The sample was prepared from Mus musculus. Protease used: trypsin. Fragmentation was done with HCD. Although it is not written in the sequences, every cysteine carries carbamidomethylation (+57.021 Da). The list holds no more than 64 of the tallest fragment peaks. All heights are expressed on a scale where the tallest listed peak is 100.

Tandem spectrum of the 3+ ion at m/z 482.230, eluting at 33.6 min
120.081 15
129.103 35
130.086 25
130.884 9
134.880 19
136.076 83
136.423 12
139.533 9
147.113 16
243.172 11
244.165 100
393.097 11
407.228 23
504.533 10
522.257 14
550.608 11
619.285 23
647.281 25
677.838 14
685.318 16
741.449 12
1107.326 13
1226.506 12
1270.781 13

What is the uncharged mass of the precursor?
The expression (m/z − 1.00728) × 3 evaluates to 1443.668 Da.

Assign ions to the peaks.
129.10 -> y1-H2O, 130.09 -> y1-NH3, 136.08 -> imm(Y), 147.11 -> y1, 244.17 -> y2, 407.23 -> y3, 522.26 -> y4, 619.29 -> a5, 647.28 -> b5, 685.32 -> y5

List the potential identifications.
1. ERMTELYDYPK | almost certain

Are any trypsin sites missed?
Total missed: 1 (after R2).